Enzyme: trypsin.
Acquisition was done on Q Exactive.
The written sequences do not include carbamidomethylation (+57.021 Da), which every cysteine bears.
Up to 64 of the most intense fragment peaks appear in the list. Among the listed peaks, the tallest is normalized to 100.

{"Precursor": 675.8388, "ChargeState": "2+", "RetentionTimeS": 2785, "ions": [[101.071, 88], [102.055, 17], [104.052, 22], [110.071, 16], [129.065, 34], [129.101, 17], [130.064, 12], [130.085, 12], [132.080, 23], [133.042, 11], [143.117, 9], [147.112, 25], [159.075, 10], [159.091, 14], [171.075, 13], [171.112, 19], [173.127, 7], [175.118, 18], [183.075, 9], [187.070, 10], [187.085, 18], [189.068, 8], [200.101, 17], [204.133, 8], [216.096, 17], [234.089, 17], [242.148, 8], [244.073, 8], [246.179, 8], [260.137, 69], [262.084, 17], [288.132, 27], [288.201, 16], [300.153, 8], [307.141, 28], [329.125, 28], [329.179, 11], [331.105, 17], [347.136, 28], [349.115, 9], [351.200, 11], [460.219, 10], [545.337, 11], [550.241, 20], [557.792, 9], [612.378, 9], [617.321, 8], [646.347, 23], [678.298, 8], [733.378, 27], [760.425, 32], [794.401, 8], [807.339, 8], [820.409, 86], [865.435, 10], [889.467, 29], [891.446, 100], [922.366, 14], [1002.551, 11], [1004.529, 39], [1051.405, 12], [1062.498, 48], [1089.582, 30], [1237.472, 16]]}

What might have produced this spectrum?
MSQLASSGATELR 0.99

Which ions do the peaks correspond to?
101.071 is Q immonium; 102.055 is E immonium; 104.052 is M immonium; 175.118 is y1; 216.096 is internal SGA; 288.201 is y2; 329.125 is b3-H2O; 329.179 is internal SQL; 347.136 is b3; 460.219 is b4; 557.792 is y11-H2O(2+); 646.347 is y6; 733.378 is y7; 820.409 is y8; 891.446 is y9; 1004.529 is y10